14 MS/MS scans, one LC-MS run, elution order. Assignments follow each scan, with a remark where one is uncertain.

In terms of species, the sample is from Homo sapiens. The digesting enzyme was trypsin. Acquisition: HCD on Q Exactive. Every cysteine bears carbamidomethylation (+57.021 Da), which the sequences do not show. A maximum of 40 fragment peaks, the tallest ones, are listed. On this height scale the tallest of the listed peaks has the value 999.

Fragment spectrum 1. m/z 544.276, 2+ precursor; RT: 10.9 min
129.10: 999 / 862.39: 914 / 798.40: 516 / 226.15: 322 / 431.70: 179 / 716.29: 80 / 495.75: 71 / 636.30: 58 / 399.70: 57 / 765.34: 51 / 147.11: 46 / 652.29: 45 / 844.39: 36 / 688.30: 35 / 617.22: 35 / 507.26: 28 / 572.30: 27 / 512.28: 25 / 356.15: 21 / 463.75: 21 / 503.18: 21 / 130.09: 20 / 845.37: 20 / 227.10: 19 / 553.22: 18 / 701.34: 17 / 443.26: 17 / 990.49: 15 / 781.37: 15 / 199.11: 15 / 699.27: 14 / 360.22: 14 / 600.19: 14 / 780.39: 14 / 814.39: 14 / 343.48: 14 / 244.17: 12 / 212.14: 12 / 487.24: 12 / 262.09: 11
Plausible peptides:
- PKPEEM[+15.9949]NVK 0.99
Share of listed intensity explained: 95%; Bond coverage: 7 of 8; From protein: Myosin light chain 4 (MYL4, P12829); Species: Homo sapiens
Ions assigned:
129.10: 999 <y1-H2O> / 862.39: 914 <y7> / 798.40: 516 <y7-CH4SO> / 226.15: 322 <b2> / 431.70: 179 <y7^2> / 716.29: 80 <internal PEEM[+15.9949]NV> / 495.75: 71 <y8^2> / 636.30: 58 <y5> / 399.70: 57 <y7-CH4SO^2> / 765.34: 51 <y6> / 147.11: 46 <y1> / 652.29: 45 <none> / 844.39: 36 <y7-H2O> / 688.30: 35 <none> / 617.22: 35 <internal PEEM[+15.9949]N> / 507.26: 28 <y4> / 572.30: 27 <y5-CH4SO> / 512.28: 25 <parent-CH4SO^2> / 356.15: 21 <internal PEE> / 463.75: 21 <y8-CH4SO^2> / 503.18: 21 <internal PEEM[+15.9949]> / 130.09: 20 <y1-NH3> / 845.37: 20 <y7-NH3> / 227.10: 19 <internal PE> / 553.22: 18 <none> / 701.34: 17 <y6-CH4SO> / 443.26: 17 <y4-CH4SO> / 990.49: 15 <y8> / 781.37: 15 <none> / 199.11: 15 <internal PE-CO> / 699.27: 14 <none> / 360.22: 14 <y3> / 600.19: 14 <none> / 780.39: 14 <none> / 814.39: 14 <none> / 343.48: 14 <none> / 244.17: 12 <none> / 212.14: 12 <none> / 487.24: 12 <y8-NH3^2> / 262.09: 11 <internal M[+15.9949]N>

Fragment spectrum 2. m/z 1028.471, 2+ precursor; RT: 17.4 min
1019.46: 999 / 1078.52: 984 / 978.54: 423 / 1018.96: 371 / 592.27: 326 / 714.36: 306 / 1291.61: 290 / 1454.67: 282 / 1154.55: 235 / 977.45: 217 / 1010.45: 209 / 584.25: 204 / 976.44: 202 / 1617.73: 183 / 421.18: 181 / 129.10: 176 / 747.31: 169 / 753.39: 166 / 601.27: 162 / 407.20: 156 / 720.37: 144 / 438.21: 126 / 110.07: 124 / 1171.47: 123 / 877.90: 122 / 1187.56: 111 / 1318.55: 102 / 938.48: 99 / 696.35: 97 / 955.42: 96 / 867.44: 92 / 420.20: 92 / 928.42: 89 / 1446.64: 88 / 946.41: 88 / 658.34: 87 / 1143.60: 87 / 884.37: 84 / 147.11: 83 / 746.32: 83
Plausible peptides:
- QATHYYHSEAFKGQMEK with an M+1 precursor 0.99
Share of listed intensity explained: 64%; Bond coverage: 12 of 16; From protein: A-kinase anchor protein SPHKAP (SPHKAP, Q2M3C7); Species: Homo sapiens
Ions assigned:
1019.46: 999 <parent-NH3^2> / 1078.52: 984 <none> / 978.54: 423 <none> / 1018.96: 371 <parent-H2O^2> / 592.27: 326 <y5> / 714.36: 306 <none> / 1291.61: 290 <y11> / 1454.67: 282 <y12> / 1154.55: 235 <y10> / 977.45: 217 <none> / 1010.45: 209 <none> / 584.25: 204 <b5-NH3> / 976.44: 202 <none> / 1617.73: 183 <y13> / 421.18: 181 <b4-NH3> / 129.10: 176 <y1-H2O> / 747.31: 169 <b6-NH3> / 753.39: 166 <none> / 601.27: 162 <b5> / 407.20: 156 <y3> / 720.37: 144 <y6> / 438.21: 126 <b4> / 110.07: 124 <imm H> / 1171.47: 123 <b10-NH3> / 877.90: 122 <y14^2> / 1187.56: 111 <none> / 1318.55: 102 <b11-NH3> / 938.48: 99 <y8> / 696.35: 97 <none> / 955.42: 96 <none> / 867.44: 92 <y7> / 420.20: 92 <b4-H2O> / 928.42: 89 <y15^2> / 1446.64: 88 <b12-NH3> / 946.41: 88 <b16-NH3^2> / 658.34: 87 <none> / 1143.60: 87 <none> / 884.37: 84 <b7-NH3> / 147.11: 83 <y1> / 746.32: 83 <b6-H2O>

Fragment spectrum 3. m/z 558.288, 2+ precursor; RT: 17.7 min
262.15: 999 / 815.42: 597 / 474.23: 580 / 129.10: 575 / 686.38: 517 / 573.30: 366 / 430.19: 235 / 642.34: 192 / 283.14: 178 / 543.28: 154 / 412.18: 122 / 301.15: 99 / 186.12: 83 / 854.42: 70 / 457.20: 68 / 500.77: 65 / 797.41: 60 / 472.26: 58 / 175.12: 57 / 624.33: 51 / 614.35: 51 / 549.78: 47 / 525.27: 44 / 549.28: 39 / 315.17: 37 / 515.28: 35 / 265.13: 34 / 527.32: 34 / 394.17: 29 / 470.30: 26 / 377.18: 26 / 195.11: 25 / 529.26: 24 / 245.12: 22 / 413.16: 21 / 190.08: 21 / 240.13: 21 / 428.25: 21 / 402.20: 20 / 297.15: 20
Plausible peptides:
- N[+0.9840]GKELVPDSR 0.99
Share of listed intensity explained: 87%; Bond coverage: 9 of 9; From protein: Myosin-binding protein C, cardiac-type (MYBPC3, Q14896); Species: Homo sapiens
Ions assigned:
262.15: 999 <y2> / 815.42: 597 <y7> / 474.23: 580 <y4> / 129.10: 575 <none> / 686.38: 517 <y6> / 573.30: 366 <y5> / 430.19: 235 <b4> / 642.34: 192 <b6> / 283.14: 178 <b3-H2O> / 543.28: 154 <b5> / 412.18: 122 <b4-H2O> / 301.15: 99 <b3> / 186.12: 83 <internal GK> / 854.42: 70 <b8> / 457.20: 68 <y4-NH3> / 500.77: 65 <y9^2> / 797.41: 60 <y7-H2O> / 472.26: 58 <y8^2> / 175.12: 57 <y1> / 624.33: 51 <b6-H2O> / 614.35: 51 <a6> / 549.78: 47 <parent-NH3^2> / 525.27: 44 <b5-H2O> / 549.28: 39 <parent-H2O^2> / 315.17: 37 <internal GKE> / 515.28: 35 <a5> / 265.13: 34 <none> / 527.32: 34 <none> / 394.17: 29 <none> / 470.30: 26 <internal KELV> / 377.18: 26 <y3> / 195.11: 25 <none> / 529.26: 24 <none> / 245.12: 22 <y2-NH3> / 413.16: 21 <b4-NH3> / 190.08: 21 <none> / 240.13: 21 <none> / 428.25: 21 <internal GKEL> / 402.20: 20 <a4> / 297.15: 20 <internal GKE-H2O>

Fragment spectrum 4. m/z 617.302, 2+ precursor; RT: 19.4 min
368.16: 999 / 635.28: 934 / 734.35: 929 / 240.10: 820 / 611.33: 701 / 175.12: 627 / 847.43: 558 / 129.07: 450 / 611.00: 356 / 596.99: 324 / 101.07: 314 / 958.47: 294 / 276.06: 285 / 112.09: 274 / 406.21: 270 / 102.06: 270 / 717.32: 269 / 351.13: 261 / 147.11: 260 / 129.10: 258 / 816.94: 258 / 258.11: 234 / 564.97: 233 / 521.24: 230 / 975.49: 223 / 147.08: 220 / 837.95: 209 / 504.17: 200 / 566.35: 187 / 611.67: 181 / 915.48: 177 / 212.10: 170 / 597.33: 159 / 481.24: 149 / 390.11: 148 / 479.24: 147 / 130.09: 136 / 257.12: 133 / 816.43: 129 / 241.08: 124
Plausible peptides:
- EQQLVNDCVK with an M+1 precursor 0.99
Share of listed intensity explained: 59%; Bond coverage: 7 of 9; From protein: Trafficking kinesin-binding protein 1 (TRAK1, Q9UPV9); Species: Homo sapiens
Ions assigned:
368.16: 999 <b3-H2O> / 635.28: 934 <y5> / 734.35: 929 <y6> / 240.10: 820 <b2-H2O> / 611.33: 701 <none> / 175.12: 627 <none> / 847.43: 558 <y7> / 129.07: 450 <none> / 611.00: 356 <none> / 596.99: 324 <none> / 101.07: 314 <imm Q> / 958.47: 294 <y8-NH3> / 276.06: 285 <internal DC> / 112.09: 274 <none> / 406.21: 270 <y3> / 102.06: 270 <a1> / 717.32: 269 <none> / 351.13: 261 <none> / 147.11: 260 <y1> / 129.10: 258 <y1-H2O> / 816.94: 258 <none> / 258.11: 234 <b2> / 564.97: 233 <none> / 521.24: 230 <y4> / 975.49: 223 <y8> / 147.08: 220 <none> / 837.95: 209 <none> / 504.17: 200 <none> / 566.35: 187 <none> / 611.67: 181 <none> / 915.48: 177 <none> / 212.10: 170 <none> / 597.33: 159 <none> / 481.24: 149 <b4-H2O> / 390.11: 148 <internal NDC> / 479.24: 147 <y8-H2O^2> / 130.09: 136 <y1-NH3> / 257.12: 133 <internal QQ> / 816.43: 129 <none> / 241.08: 124 <b2-NH3>

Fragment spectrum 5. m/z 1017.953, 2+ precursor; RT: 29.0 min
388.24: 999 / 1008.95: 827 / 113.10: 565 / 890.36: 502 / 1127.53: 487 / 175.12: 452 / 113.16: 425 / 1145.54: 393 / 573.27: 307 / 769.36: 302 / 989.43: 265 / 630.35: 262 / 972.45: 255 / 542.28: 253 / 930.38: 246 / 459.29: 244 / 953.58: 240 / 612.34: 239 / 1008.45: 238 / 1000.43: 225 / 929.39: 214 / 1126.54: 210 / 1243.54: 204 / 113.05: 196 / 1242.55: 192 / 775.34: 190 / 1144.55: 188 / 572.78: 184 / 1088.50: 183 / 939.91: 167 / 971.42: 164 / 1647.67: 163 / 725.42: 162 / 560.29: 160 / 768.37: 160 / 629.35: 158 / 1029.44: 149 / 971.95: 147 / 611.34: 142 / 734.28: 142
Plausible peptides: no reliable match

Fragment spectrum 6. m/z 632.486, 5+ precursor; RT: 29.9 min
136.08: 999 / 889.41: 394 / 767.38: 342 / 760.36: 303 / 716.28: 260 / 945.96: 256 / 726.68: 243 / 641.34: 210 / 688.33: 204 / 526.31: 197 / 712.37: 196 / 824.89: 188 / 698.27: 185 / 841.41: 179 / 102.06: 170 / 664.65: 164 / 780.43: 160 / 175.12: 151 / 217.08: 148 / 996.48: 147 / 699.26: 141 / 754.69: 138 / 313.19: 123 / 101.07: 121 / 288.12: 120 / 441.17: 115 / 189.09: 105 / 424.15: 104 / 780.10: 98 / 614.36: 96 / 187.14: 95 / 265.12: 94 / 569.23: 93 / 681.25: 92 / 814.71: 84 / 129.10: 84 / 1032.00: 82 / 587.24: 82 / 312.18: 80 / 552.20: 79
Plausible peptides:
- QDGGTQEYTDATLEDHRGDVQEADTLHR with an M+1 precursor 0.99
Share of listed intensity explained: 85%; Bond coverage: 16 of 27; From protein: Isoform 6 of Titin (TTN, Q8WZ42-6); Species: Homo sapiens
Ions assigned:
136.08: 999 <imm Y> / 889.41: 394 <y15^2> / 767.38: 342 <y13^2> / 760.36: 303 <y20^3> / 716.28: 260 <b7> / 945.96: 256 <y16^2> / 726.68: 243 <y19^3> / 641.34: 210 <y5> / 688.33: 204 <y18^3> / 526.31: 197 <y4> / 712.37: 196 <y6> / 824.89: 188 <y14^2> / 698.27: 185 <b7-H2O> / 841.41: 179 <y7> / 102.06: 170 <imm E> / 664.65: 164 <y17^3> / 780.43: 160 <none> / 175.12: 151 <y1> / 217.08: 148 <internal TD> / 996.48: 147 <y17^2> / 699.26: 141 <b7-NH3> / 754.69: 138 <none> / 313.19: 123 <none> / 101.07: 121 <a1> / 288.12: 120 <internal TDA> / 441.17: 115 <b5-H2O> / 189.09: 105 <internal TD-CO> / 424.15: 104 <none> / 780.10: 98 <none> / 614.36: 96 <none> / 187.14: 95 <none> / 265.12: 94 <internal YT> / 569.23: 93 <b6-H2O> / 681.25: 92 <none> / 814.71: 84 <y21^3> / 129.10: 84 <none> / 1032.00: 82 <y18^2> / 587.24: 82 <b6> / 312.18: 80 <y2> / 552.20: 79 <none>

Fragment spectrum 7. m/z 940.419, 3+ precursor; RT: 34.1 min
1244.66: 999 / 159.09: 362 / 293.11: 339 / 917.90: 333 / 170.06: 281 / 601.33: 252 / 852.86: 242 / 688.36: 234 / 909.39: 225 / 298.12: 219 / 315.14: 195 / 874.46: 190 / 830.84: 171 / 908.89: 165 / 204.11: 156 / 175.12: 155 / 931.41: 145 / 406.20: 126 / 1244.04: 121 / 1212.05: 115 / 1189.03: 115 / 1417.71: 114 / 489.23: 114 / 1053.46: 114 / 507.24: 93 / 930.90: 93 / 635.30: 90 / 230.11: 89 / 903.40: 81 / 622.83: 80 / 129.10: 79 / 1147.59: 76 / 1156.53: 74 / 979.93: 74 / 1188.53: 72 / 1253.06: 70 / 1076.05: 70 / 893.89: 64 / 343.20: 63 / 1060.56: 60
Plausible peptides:
- WQEGNVFSCSVM[+15.9949]HEALHN[+0.9840]HYTQK 0.30
- WQEGNVFSCSVM[+15.9949]HEALHNHYTQ[+0.9840]K 0.20
Ions assigned, taking the likeliest candidate:
1244.66: 999 <none> / 159.09: 362 <imm W> / 293.11: 339 <none> / 917.90: 333 <none> / 170.06: 281 <none> / 601.33: 252 <none> / 852.86: 242 <none> / 688.36: 234 <none> / 909.39: 225 <none> / 298.12: 219 <b2-NH3> / 315.14: 195 <b2> / 874.46: 190 <none> / 830.84: 171 <none> / 908.89: 165 <none> / 204.11: 156 <none> / 175.12: 155 <none> / 931.41: 145 <none> / 406.20: 126 <none> / 1244.04: 121 <y21-H2O^2> / 1212.05: 115 <none> / 1189.03: 115 <y20^2 isotope> / 1417.71: 114 <none> / 489.23: 114 <none> / 1053.46: 114 <y17^2> / 507.24: 93 <none> / 930.90: 93 <none> / 635.30: 90 <none> / 230.11: 89 <none> / 903.40: 81 <none> / 622.83: 80 <none> / 129.10: 79 <y1-H2O> / 1147.59: 76 <none> / 1156.53: 74 <y20-CH4SO^2> / 979.93: 74 <y16^2> / 1188.53: 72 <y20^2> / 1253.06: 70 <y21^2> / 1076.05: 70 <none> / 893.89: 64 <none> / 343.20: 63 <none> / 1060.56: 60 <none>

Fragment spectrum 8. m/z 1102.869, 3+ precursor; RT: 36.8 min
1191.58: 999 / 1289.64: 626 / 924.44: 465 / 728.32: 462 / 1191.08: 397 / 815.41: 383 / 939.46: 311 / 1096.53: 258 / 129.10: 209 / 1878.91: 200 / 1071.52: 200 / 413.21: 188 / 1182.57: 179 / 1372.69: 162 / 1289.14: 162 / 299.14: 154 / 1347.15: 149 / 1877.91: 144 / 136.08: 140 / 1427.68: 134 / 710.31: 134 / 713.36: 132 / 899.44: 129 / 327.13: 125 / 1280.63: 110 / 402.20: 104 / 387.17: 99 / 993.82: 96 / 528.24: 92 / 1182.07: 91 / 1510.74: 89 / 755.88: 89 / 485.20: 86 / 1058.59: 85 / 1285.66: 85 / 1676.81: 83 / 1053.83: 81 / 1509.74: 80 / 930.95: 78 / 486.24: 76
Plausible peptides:
- YYGTKDPVPGYSVPAAEHSTITAWGKDHEK with an M+2 precursor 0.90
Share of listed intensity explained: 85%; Bond coverage: 13 of 29; From protein: Nicotinamide phosphoribosyltransferase (NAMPT, P43490); Species: Homo sapiens
Ions assigned:
1191.58: 999 <y22^2 isotope> / 1289.64: 626 <y24^2 isotope> / 924.44: 465 <b8> / 728.32: 462 <b6> / 1191.08: 397 <y22^2> / 815.41: 383 <none> / 939.46: 311 <y17^2> / 1096.53: 258 <parent-NH3^3> / 129.10: 209 <y1-H2O> / 1878.91: 200 <y17 isotope> / 1071.52: 200 <y9> / 413.21: 188 <y3> / 1182.57: 179 <y22-NH3^2> / 1372.69: 162 <y12> / 1289.14: 162 <y24^2> / 299.14: 154 <a2> / 1347.15: 149 <none> / 1877.91: 144 <y17> / 136.08: 140 <imm Y> / 1427.68: 134 <b13> / 710.31: 134 <b6-H2O> / 713.36: 132 <y6> / 899.44: 129 <y7> / 327.13: 125 <b2> / 1280.63: 110 <y24-NH3^2> / 402.20: 104 <internal GTKD> / 387.17: 99 <none> / 993.82: 96 <none> / 528.24: 92 <y4> / 1182.07: 91 <y22-H2O^2> / 1510.74: 89 <y13 isotope> / 755.88: 89 <none> / 485.20: 86 <b4> / 1058.59: 85 <none> / 1285.66: 85 <y11> / 1676.81: 83 <none> / 1053.83: 81 <none> / 1509.74: 80 <y13> / 930.95: 78 <y17-NH3^2> / 486.24: 76 <none>

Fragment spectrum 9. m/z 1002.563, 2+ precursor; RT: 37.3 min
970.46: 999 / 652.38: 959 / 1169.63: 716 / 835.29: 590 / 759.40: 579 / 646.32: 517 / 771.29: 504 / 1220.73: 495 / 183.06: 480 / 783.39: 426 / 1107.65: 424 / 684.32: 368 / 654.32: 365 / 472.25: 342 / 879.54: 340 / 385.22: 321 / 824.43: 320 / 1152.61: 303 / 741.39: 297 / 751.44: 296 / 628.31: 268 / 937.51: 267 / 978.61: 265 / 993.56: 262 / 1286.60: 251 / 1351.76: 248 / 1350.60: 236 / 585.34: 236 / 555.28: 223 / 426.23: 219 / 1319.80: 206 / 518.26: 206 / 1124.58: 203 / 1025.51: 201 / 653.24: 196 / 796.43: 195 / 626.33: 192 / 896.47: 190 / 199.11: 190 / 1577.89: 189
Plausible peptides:
- TPVQEEVIEVKVPAVHTK with an M+1 precursor 0.99
Share of listed intensity explained: 39%; Bond coverage: 11 of 17; From protein: Titin (TTN, Q8WZ42); Species: Homo sapiens
Ions assigned:
970.46: 999 <none> / 652.38: 959 <y6> / 1169.63: 716 <none> / 835.29: 590 <none> / 759.40: 579 <none> / 646.32: 517 <none> / 771.29: 504 <none> / 1220.73: 495 <y11> / 183.06: 480 <none> / 783.39: 426 <b7> / 1107.65: 424 <y10> / 684.32: 368 <b6> / 654.32: 365 <none> / 472.25: 342 <none> / 879.54: 340 <y8> / 385.22: 321 <y3> / 824.43: 320 <none> / 1152.61: 303 <none> / 741.39: 297 <none> / 751.44: 296 <y7> / 628.31: 268 <none> / 937.51: 267 <none> / 978.61: 265 <y9> / 993.56: 262 <none> / 1286.60: 251 <none> / 1351.76: 248 <none> / 1350.60: 236 <none> / 585.34: 236 <none> / 555.28: 223 <b5> / 426.23: 219 <b4> / 1319.80: 206 <y12> / 518.26: 206 <none> / 1124.58: 203 <b10> / 1025.51: 201 <b9> / 653.24: 196 <none> / 796.43: 195 <none> / 626.33: 192 <none> / 896.47: 190 <b8> / 199.11: 190 <b2> / 1577.89: 189 <y14>

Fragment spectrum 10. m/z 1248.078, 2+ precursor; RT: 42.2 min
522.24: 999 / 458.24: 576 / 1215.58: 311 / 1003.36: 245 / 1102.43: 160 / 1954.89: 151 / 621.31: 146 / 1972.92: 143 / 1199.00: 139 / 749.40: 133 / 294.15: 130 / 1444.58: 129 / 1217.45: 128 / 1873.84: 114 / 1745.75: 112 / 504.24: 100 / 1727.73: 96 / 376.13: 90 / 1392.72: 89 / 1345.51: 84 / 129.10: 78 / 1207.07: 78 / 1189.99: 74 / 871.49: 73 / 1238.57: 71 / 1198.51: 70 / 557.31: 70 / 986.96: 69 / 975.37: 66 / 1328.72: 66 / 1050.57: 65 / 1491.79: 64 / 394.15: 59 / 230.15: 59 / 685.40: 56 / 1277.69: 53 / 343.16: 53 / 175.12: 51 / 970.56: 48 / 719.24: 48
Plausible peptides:
- DTEEEDFHVDQVTTVKVPMM[+15.9949]K with an M+1 precursor 0.90
- DTEEEDFHVDQVTTVKVPM[+15.9949]MK with an M+1 precursor 0.05
Share of listed intensity explained: 87%; Bond coverage: 10 of 20; From protein: Alpha-1-antitrypsin (SERPINA1, P01009); Species: Homo sapiens
Ions assigned, taking the likeliest candidate:
522.24: 999 <y4> / 458.24: 576 <y4-CH4SO> / 1215.58: 311 <parent-CH4SO^2> / 1003.36: 245 <b8> / 1102.43: 160 <b9> / 1954.89: 151 <b17-H2O> / 621.31: 146 <y5> / 1972.92: 143 <b17> / 1199.00: 139 <none> / 749.40: 133 <y6> / 294.15: 130 <y2> / 1444.58: 129 <b12> / 1217.45: 128 <b10> / 1873.84: 114 <b16> / 1745.75: 112 <b15> / 504.24: 100 <none> / 1727.73: 96 <b15-H2O> / 376.13: 90 <internal PMM[+15.9949]> / 1392.72: 89 <y12> / 1345.51: 84 <b11> / 129.10: 78 <y1-H2O> / 1207.07: 78 <none> / 1189.99: 74 <none> / 871.49: 73 <none> / 1238.57: 71 <parent-H2O^2> / 1198.51: 70 <none> / 557.31: 70 <y5-CH4SO> / 986.96: 69 <b17^2> / 975.37: 66 <a8> / 1328.72: 66 <y12-CH4SO> / 1050.57: 65 <y9> / 1491.79: 64 <y13> / 394.15: 59 <none> / 230.15: 59 <y2-CH4SO> / 685.40: 56 <y6-CH4SO> / 1277.69: 53 <y11> / 343.16: 53 <internal VDQ> / 175.12: 51 <none> / 970.56: 48 <none> / 719.24: 48 <b6>

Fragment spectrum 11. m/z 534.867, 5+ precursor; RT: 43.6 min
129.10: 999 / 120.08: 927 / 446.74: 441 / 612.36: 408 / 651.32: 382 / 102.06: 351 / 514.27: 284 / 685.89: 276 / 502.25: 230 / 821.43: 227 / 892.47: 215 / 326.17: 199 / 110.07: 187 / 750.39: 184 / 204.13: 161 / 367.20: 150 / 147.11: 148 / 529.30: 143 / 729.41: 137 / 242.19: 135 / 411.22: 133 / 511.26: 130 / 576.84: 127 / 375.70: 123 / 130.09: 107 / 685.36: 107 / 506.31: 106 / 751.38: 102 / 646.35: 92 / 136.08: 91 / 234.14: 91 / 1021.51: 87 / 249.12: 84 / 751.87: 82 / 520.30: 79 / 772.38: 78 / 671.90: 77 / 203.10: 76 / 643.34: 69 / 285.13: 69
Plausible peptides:
- LKTEGNEQMKVENFEAAVHFYGK with an M+1 precursor 0.98
Share of listed intensity explained: 76%; Bond coverage: 12 of 22; From protein: Small glutamine-rich tetratricopeptide repeat-containing protein alpha (SGTA, O43765); Species: Homo sapiens
Ions assigned:
129.10: 999 <y1-H2O> / 120.08: 927 <imm F> / 446.74: 441 <y8^2> / 612.36: 408 <none> / 651.32: 382 <y5> / 102.06: 351 <imm E> / 514.27: 284 <y4> / 685.89: 276 <none> / 502.25: 230 <y9-H2O^2> / 821.43: 227 <y7> / 892.47: 215 <y8> / 326.17: 199 <y5^2> / 110.07: 187 <imm H> / 750.39: 184 <y6> / 204.13: 161 <y2> / 367.20: 150 <y3> / 147.11: 148 <y1> / 529.30: 143 <none> / 729.41: 137 <none> / 242.19: 135 <b2> / 411.22: 133 <y7^2> / 511.26: 130 <y9^2> / 576.84: 127 <none> / 375.70: 123 <y6^2> / 130.09: 107 <y1-NH3> / 685.36: 107 <none> / 506.31: 106 <none> / 751.38: 102 <none> / 646.35: 92 <none> / 136.08: 91 <imm Y> / 234.14: 91 <none> / 1021.51: 87 <y9> / 249.12: 84 <y4-NH3^2> / 751.87: 82 <none> / 520.30: 79 <none> / 772.38: 78 <b7> / 671.90: 77 <none> / 203.10: 76 <none> / 643.34: 69 <b6> / 285.13: 69 <internal HF>

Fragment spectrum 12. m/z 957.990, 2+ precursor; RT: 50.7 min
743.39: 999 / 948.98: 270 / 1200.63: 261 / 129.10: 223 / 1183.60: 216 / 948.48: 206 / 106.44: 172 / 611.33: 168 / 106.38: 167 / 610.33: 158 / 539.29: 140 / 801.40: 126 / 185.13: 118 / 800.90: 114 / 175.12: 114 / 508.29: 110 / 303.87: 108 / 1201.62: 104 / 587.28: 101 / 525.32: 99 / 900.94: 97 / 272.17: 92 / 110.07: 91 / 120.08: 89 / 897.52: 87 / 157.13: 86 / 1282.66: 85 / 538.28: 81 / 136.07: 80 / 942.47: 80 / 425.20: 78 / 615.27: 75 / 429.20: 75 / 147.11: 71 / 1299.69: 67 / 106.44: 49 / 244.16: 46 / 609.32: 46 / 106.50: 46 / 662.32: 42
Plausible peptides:
- ALEDWVSSETSALPRPR with an M+1 precursor 0.99
Share of listed intensity explained: 61%; Bond coverage: 9 of 16; From protein: DDB1- and CUL4-associated factor 8 (DCAF8, Q5TAQ9); Species: Homo sapiens
Ions assigned:
743.39: 999 <y13^2> / 948.98: 270 <parent-H2O^2 isotope> / 1200.63: 261 <y11> / 129.10: 223 <none> / 1183.60: 216 <y11-NH3> / 948.48: 206 <parent-H2O^2> / 106.44: 172 <none> / 611.33: 168 <none> / 106.38: 167 <none> / 610.33: 158 <none> / 539.29: 140 <none> / 801.40: 126 <y14^2 isotope> / 185.13: 118 <b2> / 800.90: 114 <y14^2> / 175.12: 114 <y1> / 508.29: 110 <y4-NH3> / 303.87: 108 <none> / 1201.62: 104 <none> / 587.28: 101 <a5> / 525.32: 99 <y4> / 900.94: 97 <none> / 272.17: 92 <y2> / 110.07: 91 <none> / 120.08: 89 <none> / 897.52: 87 <y8> / 157.13: 86 <a2> / 1282.66: 85 <y12-NH3> / 538.28: 81 <none> / 136.07: 80 <none> / 942.47: 80 <none> / 425.20: 78 <none> / 615.27: 75 <b5> / 429.20: 75 <b4> / 147.11: 71 <none> / 1299.69: 67 <y12> / 106.44: 49 <none> / 244.16: 46 <none> / 609.32: 46 <none> / 106.50: 46 <none> / 662.32: 42 <none>

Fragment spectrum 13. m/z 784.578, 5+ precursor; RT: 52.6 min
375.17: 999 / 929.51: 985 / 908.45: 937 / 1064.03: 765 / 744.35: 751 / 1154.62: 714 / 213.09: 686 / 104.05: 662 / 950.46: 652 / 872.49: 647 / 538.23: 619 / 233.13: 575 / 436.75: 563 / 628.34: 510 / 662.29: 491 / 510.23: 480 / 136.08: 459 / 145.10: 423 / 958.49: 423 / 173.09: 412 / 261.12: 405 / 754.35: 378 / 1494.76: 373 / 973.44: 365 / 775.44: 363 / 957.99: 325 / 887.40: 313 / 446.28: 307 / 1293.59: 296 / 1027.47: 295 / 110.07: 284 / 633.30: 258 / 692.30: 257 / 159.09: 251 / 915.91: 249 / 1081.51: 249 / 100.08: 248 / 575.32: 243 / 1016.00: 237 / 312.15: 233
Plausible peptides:
- ATPYNYPVPVRDDGNMPDVPSHPQDPQGPSLEWLK with an M+2 precursor 0.85
Share of listed intensity explained: 75%; Bond coverage: 11 of 34; From protein: NADH dehydrogenase [ubiquinone] 1 alpha subcomplex subunit 3 (NDUFA3, O95167); Species: Homo sapiens
Ions assigned:
375.17: 999 <internal PYN> / 929.51: 985 <y8> / 908.45: 937 <y16^2> / 1064.03: 765 <y19^2> / 744.35: 751 <none> / 1154.62: 714 <y10> / 213.09: 686 <internal PD> / 104.05: 662 <imm M> / 950.46: 652 <none> / 872.49: 647 <y7> / 538.23: 619 <internal PYNY> / 233.13: 575 <internal PY-CO> / 436.75: 563 <y7^2> / 628.34: 510 <none> / 662.29: 491 <internal PSHPQD> / 510.23: 480 <none> / 136.08: 459 <imm Y> / 145.10: 423 <a2> / 958.49: 423 <y17^2 isotope> / 173.09: 412 <b2> / 261.12: 405 <internal PY> / 754.35: 378 <none> / 1494.76: 373 <y13> / 973.44: 365 <none> / 775.44: 363 <y6> / 957.99: 325 <y17^2> / 887.40: 313 <b16-NH3^2> / 446.28: 307 <y3> / 1293.59: 296 <none> / 1027.47: 295 <none> / 110.07: 284 <imm H> / 633.30: 258 <internal PDVPSH> / 692.30: 257 <b6-H2O> / 159.09: 251 <imm W> / 915.91: 249 <none> / 1081.51: 249 <none> / 100.08: 248 <none> / 575.32: 243 <y4> / 1016.00: 237 <none> / 312.15: 233 <internal PDV>

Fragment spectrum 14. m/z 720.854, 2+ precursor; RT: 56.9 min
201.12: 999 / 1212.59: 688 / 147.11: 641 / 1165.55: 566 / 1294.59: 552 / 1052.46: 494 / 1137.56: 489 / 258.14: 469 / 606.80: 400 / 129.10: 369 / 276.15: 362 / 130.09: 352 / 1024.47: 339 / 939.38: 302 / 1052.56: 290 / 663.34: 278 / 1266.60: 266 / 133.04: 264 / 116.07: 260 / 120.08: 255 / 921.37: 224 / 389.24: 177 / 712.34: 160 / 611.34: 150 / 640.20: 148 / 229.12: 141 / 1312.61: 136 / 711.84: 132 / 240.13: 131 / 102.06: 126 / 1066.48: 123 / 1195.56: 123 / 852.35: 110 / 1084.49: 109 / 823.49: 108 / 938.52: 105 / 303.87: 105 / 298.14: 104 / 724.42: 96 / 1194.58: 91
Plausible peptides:
- DICNDVLSLLEK with a sodium ion in place of a proton (+21.982 Da) (unlocalised) 0.90
From protein: 14-3-3 protein zeta/delta (YWHAZ, P63104); Species: Homo sapiens
Ions assigned:
201.12: 999 <a2> / 1212.59: 688 <y10> / 147.11: 641 <y1> / 1165.55: 566 <b10> / 1294.59: 552 <b11> / 1052.46: 494 <b9> / 1137.56: 489 <a10> / 258.14: 469 <y2-H2O> / 606.80: 400 <y10^2> / 129.10: 369 <y1-H2O> / 276.15: 362 <y2> / 130.09: 352 <y1-NH3> / 1024.47: 339 <a9> / 939.38: 302 <b8> / 1052.56: 290 <y9> / 663.34: 278 <y11^2> / 1266.60: 266 <a11> / 133.04: 264 <imm C(cam)> / 116.07: 260 <none> / 120.08: 255 <none> / 921.37: 224 <b8-H2O> / 389.24: 177 <y3> / 712.34: 160 <parent-NH3^2> / 611.34: 150 <none> / 640.20: 148 <b5> / 229.12: 141 <b2> / 1312.61: 136 <none> / 711.84: 132 <parent-H2O^2> / 240.13: 131 <none> / 102.06: 126 <imm E> / 1066.48: 123 <none> / 1195.56: 123 <y10-NH3> / 852.35: 110 <b7> / 1084.49: 109 <none> / 823.49: 108 <none> / 938.52: 105 <y8> / 303.87: 105 <none> / 298.14: 104 <none> / 724.42: 96 <none> / 1194.58: 91 <y10-H2O>